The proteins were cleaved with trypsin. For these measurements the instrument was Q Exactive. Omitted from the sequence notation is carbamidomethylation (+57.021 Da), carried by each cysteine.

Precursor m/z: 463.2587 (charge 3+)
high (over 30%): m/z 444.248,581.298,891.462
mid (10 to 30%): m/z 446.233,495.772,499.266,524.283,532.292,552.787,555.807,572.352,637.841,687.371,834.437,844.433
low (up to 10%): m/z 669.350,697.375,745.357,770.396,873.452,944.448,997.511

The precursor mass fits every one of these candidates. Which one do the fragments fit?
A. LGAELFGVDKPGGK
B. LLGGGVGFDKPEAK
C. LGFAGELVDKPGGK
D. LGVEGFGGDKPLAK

B; LLGGGVGFDKPEAK. b and y ions with a match: 1 for A, 10 for B, 2 for C and 1 for D.

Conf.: secure
Ion assignments: y4+ at 444.248; y8++ at 446.233; y9++ at 495.772; y10++ at 524.283; y11++ at 552.787; y12++ at 581.298; y13++ at 637.841; y6-H2O+ at 669.350; y6+ at 687.371; y7+ at 834.437; y8-H2O+ at 873.452; y8+ at 891.462